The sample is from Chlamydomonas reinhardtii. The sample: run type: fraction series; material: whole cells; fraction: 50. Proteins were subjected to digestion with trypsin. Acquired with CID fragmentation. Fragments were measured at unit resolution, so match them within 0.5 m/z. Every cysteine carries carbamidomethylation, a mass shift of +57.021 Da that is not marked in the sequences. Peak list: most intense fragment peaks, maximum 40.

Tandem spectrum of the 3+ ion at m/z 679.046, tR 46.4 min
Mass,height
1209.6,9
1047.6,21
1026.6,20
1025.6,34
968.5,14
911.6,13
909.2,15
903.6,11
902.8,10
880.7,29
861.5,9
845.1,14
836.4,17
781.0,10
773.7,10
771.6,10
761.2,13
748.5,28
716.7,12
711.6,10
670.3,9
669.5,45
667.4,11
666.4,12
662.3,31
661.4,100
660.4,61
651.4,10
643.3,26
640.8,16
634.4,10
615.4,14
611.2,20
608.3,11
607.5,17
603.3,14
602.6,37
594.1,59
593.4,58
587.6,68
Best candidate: GFAPAAVTGKPTWLHGIVGR
Certainty: 70%
Alternatives: -
Precursor neutral mass: 2034.116 Da
Assigned peaks:
661.4  y12^2+
587.6  y17^3+
880.7  y17^2+
611.2  y18^3+
761.2  y14^2+
711.6  y13^2+
902.8  b18^2+